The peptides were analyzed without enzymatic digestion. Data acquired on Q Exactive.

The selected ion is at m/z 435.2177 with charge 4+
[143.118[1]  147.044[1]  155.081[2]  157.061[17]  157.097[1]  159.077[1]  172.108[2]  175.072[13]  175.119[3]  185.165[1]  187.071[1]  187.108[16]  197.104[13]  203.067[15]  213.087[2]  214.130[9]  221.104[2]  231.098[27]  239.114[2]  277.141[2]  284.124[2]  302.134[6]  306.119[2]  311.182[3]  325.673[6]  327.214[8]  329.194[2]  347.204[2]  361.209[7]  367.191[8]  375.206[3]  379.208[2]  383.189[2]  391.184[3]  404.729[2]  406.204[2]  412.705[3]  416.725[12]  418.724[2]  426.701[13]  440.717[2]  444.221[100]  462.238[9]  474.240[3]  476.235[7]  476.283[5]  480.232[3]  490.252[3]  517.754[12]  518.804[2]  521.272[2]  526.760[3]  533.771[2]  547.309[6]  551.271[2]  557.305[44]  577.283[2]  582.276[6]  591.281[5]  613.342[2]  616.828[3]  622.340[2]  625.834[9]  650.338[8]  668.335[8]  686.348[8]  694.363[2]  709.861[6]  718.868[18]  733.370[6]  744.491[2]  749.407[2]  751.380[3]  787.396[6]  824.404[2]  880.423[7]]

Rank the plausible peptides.
SDVGEHRAVTELGRPD
Match probability: 0.99
Competing matches: none

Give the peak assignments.
y4 444.221
y5 557.305
y2 231.098
y13^2 718.868
b2 203.067
a2 175.072
b8^2 426.701
b10-H2O^2 517.754
int GR 214.130
y11^2 625.834
y6-H2O 668.335
int RAV 327.214
y6 686.348
b9^2 476.235
b11-H2O^2 582.276
y13-H2O^2 709.861
b3 302.134
y7 787.396
b11^2 591.281
b10^2 526.760
b7^2 391.184
int GEHR 480.232
y11-H2O^2 616.828
int GRP 311.182
y2-H2O 213.087
b3-H2O 284.124
int GE 187.071
int VG 157.097
int GE-CO 159.077